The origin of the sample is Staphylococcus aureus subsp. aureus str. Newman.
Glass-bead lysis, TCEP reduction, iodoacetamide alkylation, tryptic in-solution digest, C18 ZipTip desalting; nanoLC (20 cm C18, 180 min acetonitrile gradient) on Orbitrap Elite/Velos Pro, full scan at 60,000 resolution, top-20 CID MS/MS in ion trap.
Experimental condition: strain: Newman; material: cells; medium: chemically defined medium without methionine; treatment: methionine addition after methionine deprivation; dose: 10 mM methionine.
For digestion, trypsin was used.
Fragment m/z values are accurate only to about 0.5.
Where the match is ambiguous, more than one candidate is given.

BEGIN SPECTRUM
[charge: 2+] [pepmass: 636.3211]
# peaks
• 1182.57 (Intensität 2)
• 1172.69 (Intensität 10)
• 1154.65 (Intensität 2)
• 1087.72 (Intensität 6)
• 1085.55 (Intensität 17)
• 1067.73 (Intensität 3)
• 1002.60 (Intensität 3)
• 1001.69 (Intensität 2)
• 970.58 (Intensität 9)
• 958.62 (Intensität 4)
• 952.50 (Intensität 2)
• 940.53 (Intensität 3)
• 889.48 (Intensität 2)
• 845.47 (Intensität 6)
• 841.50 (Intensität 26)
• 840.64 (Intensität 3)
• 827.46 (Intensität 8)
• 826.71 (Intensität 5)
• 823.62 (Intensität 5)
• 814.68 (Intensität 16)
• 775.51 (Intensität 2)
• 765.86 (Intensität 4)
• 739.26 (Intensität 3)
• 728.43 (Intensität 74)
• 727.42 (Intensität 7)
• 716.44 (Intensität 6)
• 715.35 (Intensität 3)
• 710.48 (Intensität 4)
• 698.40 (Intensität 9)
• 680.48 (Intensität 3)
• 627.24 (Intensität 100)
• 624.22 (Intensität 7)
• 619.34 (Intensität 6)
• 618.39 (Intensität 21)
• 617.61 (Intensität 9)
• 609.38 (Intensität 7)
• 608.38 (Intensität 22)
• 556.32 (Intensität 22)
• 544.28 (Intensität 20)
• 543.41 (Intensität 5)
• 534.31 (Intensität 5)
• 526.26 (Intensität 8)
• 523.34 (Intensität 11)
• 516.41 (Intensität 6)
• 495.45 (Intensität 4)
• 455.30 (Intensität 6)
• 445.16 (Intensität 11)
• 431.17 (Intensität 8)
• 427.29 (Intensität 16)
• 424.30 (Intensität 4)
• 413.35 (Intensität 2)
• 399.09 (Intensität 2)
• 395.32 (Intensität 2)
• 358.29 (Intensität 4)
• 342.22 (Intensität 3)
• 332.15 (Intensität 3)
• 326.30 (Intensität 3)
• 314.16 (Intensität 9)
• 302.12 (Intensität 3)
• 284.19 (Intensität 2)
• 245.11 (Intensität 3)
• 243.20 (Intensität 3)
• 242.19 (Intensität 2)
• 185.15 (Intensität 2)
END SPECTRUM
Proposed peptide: VSDELTAELER(+10.01) (99%)
PTMs: a heavy SILAC label on R11
Chemical formula: C46[13C]6H88N10[15N]4O22
Mass error: -0.3 ppm
Explained intensity: 47%
Bond coverage: 9 of 10
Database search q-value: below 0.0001
Protein match: RNA polymerase sigma factor (sigB, A0A0H3K9K0)
Taxon: Staphylococcus aureus
Order not shown by the fragments: T6-A7
Peak labels: y1 = 185.15 | b3-18 = 284.19 | b3 = 302.12 | y2 = 314.16 | y3 = 427.29 | b4 = 431.17 | b5-18 = 526.26 | y9^2 = 543.41 | b5 = 544.28 | y4 = 556.32 | b7-18 = 698.40 | y6-18 = 710.48 | b7 = 716.44 | y6 = 728.43 | b8-18 = 827.46 | y7 = 841.50 | b8 = 845.47 | b9-18 = 940.53 | y8-18 = 952.50 | b9 = 958.62 | y8 = 970.58 | y9 = 1085.55 | y10-18 = 1154.65 | y10 = 1172.69